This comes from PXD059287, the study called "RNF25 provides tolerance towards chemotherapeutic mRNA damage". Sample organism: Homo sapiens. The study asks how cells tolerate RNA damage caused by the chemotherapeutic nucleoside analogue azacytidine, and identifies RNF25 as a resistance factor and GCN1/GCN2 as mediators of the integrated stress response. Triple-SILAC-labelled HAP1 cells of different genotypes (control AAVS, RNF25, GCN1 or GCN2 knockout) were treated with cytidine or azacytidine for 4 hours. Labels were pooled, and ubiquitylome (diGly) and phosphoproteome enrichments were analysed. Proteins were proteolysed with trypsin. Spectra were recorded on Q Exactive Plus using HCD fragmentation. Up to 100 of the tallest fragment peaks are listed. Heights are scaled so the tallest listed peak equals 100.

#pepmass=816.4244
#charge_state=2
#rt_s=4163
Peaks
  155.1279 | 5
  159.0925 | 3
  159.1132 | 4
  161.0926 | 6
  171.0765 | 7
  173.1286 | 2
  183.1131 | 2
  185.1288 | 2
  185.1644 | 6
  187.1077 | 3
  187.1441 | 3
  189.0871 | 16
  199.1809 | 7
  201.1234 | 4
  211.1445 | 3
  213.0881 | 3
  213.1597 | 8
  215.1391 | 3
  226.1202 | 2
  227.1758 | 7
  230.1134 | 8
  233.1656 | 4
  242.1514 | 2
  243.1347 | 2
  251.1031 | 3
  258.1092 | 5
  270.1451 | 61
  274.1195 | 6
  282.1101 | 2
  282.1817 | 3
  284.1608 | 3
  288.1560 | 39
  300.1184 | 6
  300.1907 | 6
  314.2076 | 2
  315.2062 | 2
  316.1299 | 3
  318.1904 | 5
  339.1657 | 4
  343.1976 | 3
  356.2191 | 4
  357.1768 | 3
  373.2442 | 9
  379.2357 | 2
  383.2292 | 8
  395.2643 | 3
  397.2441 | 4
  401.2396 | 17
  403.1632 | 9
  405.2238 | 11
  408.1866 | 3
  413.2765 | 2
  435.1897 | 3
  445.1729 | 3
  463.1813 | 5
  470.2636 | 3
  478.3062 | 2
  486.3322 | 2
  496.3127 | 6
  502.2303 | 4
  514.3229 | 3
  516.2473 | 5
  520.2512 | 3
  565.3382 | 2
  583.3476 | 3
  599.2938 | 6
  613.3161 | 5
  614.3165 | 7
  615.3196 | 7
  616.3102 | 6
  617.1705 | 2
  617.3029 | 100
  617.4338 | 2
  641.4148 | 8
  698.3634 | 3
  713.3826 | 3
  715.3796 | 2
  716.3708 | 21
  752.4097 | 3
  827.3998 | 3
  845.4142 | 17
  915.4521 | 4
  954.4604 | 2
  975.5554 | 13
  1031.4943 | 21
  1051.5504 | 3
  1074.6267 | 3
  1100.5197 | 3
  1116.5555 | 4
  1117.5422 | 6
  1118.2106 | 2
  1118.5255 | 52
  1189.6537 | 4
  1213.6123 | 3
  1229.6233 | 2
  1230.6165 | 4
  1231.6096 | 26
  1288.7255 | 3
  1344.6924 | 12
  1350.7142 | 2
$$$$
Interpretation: TSVLLSWEVPDSYK[+8.0142] - high
Chemical formula: C69[13C]6H114N14[15N]2O24
Precursor mass error: +0.5 ppm
Backbone bonds with an ion: 12 of 13
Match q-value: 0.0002
Organism: Homo sapiens
Measured neutral mass: 1630.834 Da
Stretches of unproven order: T1-S2
Peak assignments: {"y1 +K[+8.0142]": 155.1279, "y2 +Y": 318.1904, "y3 +S": 405.2238, "y4 +D": 520.2512, "y5 +P": 617.3029, "y6 +V": 716.3708, "y7 +E": 845.4142, "y8 +W": 1031.4943, "y8 2+": 516.2473, "y9 +S": 1118.5255, "y10 +L": 1231.6096, "y10 2+": 616.3102, "y11 +L": 1344.6924, "b2 +TS": 189.0871, "b3 +V": 288.1560, "b4 +L": 401.2396, "b5 +L": 514.3229, "y5-H2O": 599.2938, "y6-H2O": 698.3634, "y7-H2O": 827.3998, "y9-H2O": 1100.5197, "y12-H2O 2+": 713.3826, "b2-H2O": 171.0765, "b3-H2O": 270.1451, "b4-H2O": 383.2292, "b5-H2O": 496.3127, "b6-H2O": 583.3476, "a2": 161.0926, "a4": 373.2442, "a5": 486.3322, "int(SV-CO)": 159.1132, "int(LS-CO)": 173.1286, "int(LS-H2O)": 183.1131, "int(VL-CO)": 185.1644, "int(SV)": 187.1077, "int(LL-CO)": 199.1809, "int(LS)": 201.1234, "int(PD)": 213.0881, "int(VL)": 213.1597, "int(LL)": 227.1758, "int(SY)": 251.1031, "int(SW)": 274.1195, "int(PDS-H2O)": 282.1101, "int(SVL-H2O)": 282.1817, "int(PDS)": 300.1184, "int(SVL)": 300.1907, "int(LLS)": 314.2076, "int(WE)": 316.1299, "int(SWE)": 403.1632, "int(SVLL)": 413.2765, "int(PDSY)": 463.1813, "int(SWEV)": 502.2303, "immonium W": 159.0925}